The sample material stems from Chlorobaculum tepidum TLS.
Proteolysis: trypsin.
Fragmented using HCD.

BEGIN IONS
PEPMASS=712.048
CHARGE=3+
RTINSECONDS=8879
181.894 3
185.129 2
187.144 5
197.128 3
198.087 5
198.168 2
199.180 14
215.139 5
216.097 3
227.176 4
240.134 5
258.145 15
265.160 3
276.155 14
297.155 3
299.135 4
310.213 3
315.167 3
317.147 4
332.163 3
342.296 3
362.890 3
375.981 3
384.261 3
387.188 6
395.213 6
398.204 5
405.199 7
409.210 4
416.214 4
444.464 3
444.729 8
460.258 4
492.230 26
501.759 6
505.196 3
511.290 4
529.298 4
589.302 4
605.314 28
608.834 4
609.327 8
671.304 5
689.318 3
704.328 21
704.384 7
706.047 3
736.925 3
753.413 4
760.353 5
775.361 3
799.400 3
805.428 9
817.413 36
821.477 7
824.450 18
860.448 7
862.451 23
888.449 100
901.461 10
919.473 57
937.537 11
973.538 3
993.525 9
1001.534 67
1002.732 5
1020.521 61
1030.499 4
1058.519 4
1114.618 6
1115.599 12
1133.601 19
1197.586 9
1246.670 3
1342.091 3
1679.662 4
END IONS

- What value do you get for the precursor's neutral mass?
  M = (m/z − 1.00728) × 3 = 2133.122 Da.

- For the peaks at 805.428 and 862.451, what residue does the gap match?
  Delta = 57.023; match: glycine (G) (residue mass 57.021).

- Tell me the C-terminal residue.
  K = lysine.

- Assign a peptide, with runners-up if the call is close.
  1. KAM(+15.99)LEDIAILTGGTVISEEK [0.99]

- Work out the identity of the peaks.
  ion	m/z
internal-IA	185.129
internal-LT-CO	187.144
internal-LT-H2O	197.128
internal-TGG-H2O	198.087
internal-LT	215.139
internal-TGG	216.097
y2-H2O	258.145
y2	276.155
internal-GGTV	315.167
internal-TGGT	317.147
internal-AM(+15.99)L	332.163
y3-H2O	387.188
y3	405.199
b7(2+)	409.210
b8(2+)	444.729
b4	460.258
y4	492.230
y10-H2O(2+)	501.759
internal-M(+15.99)LED	505.196
b5	589.302
y5	605.314
b6	704.328
y6	704.384
precursor-H2O(3+)	706.047
b7-CH4SO	753.413
b7-H2O	799.400
y7	805.428
b7	817.413
b8-CH4SO	824.450
y8	862.451
b8	888.449
y9-H2O	901.461
y9	919.473
b9-CH4SO	937.537
a9	973.538
b9	1001.534
y10	1020.521
b10	1114.618
y11-H2O	1115.599
y11	1133.601
Likely also present: ILGM(+15.99)GDIVSFVEK [z=2] - b2 227.176, y5 609.327, y7 821.477, y9 993.525, y11 1197.586